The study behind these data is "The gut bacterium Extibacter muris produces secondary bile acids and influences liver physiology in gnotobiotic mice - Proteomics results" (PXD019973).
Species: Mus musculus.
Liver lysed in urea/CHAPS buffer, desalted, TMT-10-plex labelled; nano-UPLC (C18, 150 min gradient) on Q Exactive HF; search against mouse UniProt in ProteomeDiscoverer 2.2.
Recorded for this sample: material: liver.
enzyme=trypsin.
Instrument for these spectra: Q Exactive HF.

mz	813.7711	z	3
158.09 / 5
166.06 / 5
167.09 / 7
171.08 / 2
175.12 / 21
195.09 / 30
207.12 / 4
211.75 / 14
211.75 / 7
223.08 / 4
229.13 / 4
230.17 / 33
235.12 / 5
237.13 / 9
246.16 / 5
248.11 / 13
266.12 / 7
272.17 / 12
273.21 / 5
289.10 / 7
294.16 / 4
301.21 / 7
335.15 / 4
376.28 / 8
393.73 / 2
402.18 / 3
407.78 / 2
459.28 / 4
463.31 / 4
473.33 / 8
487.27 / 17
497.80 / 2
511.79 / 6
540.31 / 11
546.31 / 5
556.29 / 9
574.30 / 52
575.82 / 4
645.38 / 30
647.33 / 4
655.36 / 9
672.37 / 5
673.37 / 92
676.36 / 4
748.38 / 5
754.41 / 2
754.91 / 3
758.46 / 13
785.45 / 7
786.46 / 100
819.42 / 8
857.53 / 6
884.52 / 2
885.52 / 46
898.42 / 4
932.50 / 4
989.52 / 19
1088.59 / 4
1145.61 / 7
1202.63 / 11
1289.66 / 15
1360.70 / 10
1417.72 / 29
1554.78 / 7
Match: [TMT6plex]-AGESVLVHGASGGVGLATC[Carbamidomethyl]QIAR
Posterior probability: 99%
Modifications: a TMT 6/10/11-plex tag on the N-terminus and carbamidomethylation on C19; Precursor mass error: +0.5 ppm; Backbone bonds with an ion: 19 of 22; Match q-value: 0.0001; Species: Mus musculus
Marked peaks:
m/z 158.09: y1-17
m/z 167.09: int(HG-28)
m/z 175.12: y1
m/z 195.09: int(HG)
m/z 229.13: y2-17
m/z 230.17: whole tag
m/z 237.13: int(VH)
m/z 246.16: y2
m/z 266.12: int(HGA)
m/z 273.21: a1
m/z 289.10: int(C[Carbamidomethyl]Q)
m/z 294.16: int(VHG)
m/z 301.21: b1
m/z 402.18: int(C[Carbamidomethyl]QI)
m/z 459.28: a3
m/z 487.27: b3
m/z 511.79: b8(2+)
m/z 540.31: b9(2+)
m/z 546.31: a4
m/z 556.29: b4-18
m/z 574.30: b4
m/z 575.82: b10(2+)
m/z 645.38: a5
m/z 647.33: y5
m/z 655.36: b5-18
m/z 673.37: b5
m/z 676.36: b13(2+)
m/z 748.38: y6
m/z 754.41: b15(2+)
m/z 754.91: b15(2+) isotope
m/z 758.46: a6
m/z 786.46: b6
m/z 819.42: y7
m/z 857.53: a7
m/z 885.52: b7
m/z 932.50: y8
m/z 989.52: y9
m/z 1088.59: y10
m/z 1145.61: y11
m/z 1202.63: y12
m/z 1289.66: y13
m/z 1360.70: y14
m/z 1417.72: y15
m/z 1554.78: y16